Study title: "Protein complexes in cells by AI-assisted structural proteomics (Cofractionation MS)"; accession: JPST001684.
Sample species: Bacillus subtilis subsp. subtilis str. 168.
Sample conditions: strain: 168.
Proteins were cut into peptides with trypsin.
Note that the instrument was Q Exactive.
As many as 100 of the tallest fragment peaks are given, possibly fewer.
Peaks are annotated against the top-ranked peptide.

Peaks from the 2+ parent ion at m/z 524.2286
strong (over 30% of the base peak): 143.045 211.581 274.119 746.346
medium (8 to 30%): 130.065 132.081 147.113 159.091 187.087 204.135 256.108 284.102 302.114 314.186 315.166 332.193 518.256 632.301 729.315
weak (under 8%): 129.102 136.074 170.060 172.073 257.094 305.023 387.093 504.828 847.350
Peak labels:
- y1-H2O, 129.102
- y1, 147.113
- imm(W), 159.091
- internal-NG, 172.073
- y2, 204.135
- a2, 274.119
- b2-H2O, 284.102
- b2, 302.114
- y3-NH3, 315.166
- y3, 332.193
- y5, 518.256
- y6, 632.301
- y7-NH3, 729.315
- y7, 746.346
Top hit: DWNNGEQGK
Probability correct: 0.99
Modified residues: none | Formula: C43H62N14O17 | Monoisotopic mass: 1046.4417 Da | Explained intensity: 63% | Bonds covered: 6 of 8 | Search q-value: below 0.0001 | Taxon: Bacillus subtilis | Neutral mass: 1046.443 Da